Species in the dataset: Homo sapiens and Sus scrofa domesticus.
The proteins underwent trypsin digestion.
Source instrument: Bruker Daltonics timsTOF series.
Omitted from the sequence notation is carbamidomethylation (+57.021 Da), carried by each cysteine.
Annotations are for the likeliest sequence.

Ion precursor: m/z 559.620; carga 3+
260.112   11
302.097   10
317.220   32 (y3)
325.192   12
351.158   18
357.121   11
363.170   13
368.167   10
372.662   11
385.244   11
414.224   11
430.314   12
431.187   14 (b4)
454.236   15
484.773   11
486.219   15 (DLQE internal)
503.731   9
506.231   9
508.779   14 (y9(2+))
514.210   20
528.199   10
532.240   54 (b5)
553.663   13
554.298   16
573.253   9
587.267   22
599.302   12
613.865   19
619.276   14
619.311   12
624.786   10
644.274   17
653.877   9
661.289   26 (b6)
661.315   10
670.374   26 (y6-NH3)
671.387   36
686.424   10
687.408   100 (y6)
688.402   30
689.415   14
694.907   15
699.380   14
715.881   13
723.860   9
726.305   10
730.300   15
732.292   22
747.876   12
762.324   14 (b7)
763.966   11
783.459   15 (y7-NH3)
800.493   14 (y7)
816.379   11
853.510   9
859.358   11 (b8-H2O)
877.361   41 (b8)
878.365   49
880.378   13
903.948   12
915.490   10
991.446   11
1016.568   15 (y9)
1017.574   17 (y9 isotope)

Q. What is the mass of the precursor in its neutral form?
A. The value is 1675.838 Da, the product of (m/z − 1.00728) and 3.

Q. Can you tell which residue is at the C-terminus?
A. K = lysine.

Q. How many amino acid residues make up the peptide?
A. Number of residues: 15.

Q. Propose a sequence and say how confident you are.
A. FPDATETDLQELVAK
Estimated confidence: secure
Not ruled out: none found

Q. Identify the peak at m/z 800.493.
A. The signal at m/z 800.493 corresponds to y7, namely the last 7 residues (LQELVAK), charge 1+.

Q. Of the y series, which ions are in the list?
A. y3, y6, y7 and y9.

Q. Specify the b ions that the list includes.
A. b4, b5, b6, b7 and b8.

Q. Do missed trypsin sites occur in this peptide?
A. No, none.